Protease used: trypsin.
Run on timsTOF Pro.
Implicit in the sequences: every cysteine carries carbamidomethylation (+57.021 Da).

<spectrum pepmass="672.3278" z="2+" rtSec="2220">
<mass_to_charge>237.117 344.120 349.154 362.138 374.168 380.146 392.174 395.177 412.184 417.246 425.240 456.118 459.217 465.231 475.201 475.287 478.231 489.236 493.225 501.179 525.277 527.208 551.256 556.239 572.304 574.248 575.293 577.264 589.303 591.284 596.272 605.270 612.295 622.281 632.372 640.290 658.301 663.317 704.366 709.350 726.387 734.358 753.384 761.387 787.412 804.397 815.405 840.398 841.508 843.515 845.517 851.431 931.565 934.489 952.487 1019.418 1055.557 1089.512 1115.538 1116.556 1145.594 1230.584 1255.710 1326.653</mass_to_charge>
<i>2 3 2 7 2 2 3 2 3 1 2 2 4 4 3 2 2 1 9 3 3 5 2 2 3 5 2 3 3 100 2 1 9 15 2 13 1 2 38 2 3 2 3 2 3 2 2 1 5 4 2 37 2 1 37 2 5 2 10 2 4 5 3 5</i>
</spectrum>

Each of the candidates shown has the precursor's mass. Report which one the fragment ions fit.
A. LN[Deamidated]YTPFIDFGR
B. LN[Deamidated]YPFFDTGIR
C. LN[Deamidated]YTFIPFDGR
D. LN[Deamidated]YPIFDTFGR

It is C, LN[Deamidated]YTFIPFDGR. The matched b and y ions number 6 for A, 5 for B, 10 for C and 5 for D.

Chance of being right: 0.99
Marked peaks: 591.284 = y5, 704.366 = y6, 851.431 = y7, 952.487 = y8, 1115.538 = y9, 1230.584 = y10, 392.174 = b3, 493.225 = b4, 640.290 = b5, 753.384 = b6, 574.248 = y5-NH3, 934.489 = y8-H2O, 374.168 = b3-H2O, 622.281 = b5-H2O, 465.231 = a4, 612.295 = a5, 663.317 = precursor-H2O^2+, 412.184 = internal YTF, 527.208 = internal N[Deamidated]YTF